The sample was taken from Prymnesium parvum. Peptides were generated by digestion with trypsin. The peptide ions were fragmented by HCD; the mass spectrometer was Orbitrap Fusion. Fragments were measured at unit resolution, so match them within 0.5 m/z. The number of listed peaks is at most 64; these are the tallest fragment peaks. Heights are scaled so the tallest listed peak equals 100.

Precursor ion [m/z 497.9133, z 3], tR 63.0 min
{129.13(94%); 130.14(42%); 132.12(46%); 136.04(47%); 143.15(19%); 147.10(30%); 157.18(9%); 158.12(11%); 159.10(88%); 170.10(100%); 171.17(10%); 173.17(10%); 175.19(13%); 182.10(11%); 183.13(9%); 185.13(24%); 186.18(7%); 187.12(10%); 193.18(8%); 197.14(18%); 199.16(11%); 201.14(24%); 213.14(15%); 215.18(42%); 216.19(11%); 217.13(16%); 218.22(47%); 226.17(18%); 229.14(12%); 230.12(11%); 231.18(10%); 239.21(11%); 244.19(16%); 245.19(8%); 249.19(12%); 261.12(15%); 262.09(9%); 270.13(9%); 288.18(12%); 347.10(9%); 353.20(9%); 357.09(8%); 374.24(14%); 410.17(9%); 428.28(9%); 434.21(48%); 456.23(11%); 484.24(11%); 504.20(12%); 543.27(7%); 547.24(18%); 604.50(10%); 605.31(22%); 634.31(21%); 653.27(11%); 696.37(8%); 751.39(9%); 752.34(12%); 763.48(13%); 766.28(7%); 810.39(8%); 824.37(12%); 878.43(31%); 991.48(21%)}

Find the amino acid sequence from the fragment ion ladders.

Charge 3+ and m/z 497.9133 put the neutral mass of the precursor at 1490.718 Da.

y series read C-terminus first; origin at water plus a proton (19.018):
y1 147.10: +128.08 = K/Q
y2 218.22: +71.12 = A
y3 347.10: +128.88 = E
y4 434.21: +87.11 = S
y5 547.24: +113.03 = L/I
y6 634.31: +87.07 = S
y7 763.48: +129.17 = E
y8 878.43: +114.95 = D
y9 991.48: +113.05 = L/I
From the end of the y ladder to the whole peptide (MH+): 500.25 = a gap (residues unknown)

Combined: [gap 500.25]LDESLSEA(K/Q). These steps give only the mass of each gap. Each L may be isoleucine.

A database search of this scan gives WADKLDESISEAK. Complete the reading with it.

WADK accounts for the 500.25 gap (calc. 500.238).
Peptide mass: 1490.725 Da (calculated).

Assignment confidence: 0.98
Annotated peaks: {"y1-H2O": 129.13, "W immonium": 159.10, "y4": 434.21, "y2": 218.22, "y8": 878.43, "y1": 147.10, "y2-NH3": 201.14, "y9": 991.48, "y6": 634.31, "y5": 547.24, "y7": 763.48, "b4-NH3": 484.24, "y12++": 653.27, "y3": 347.10}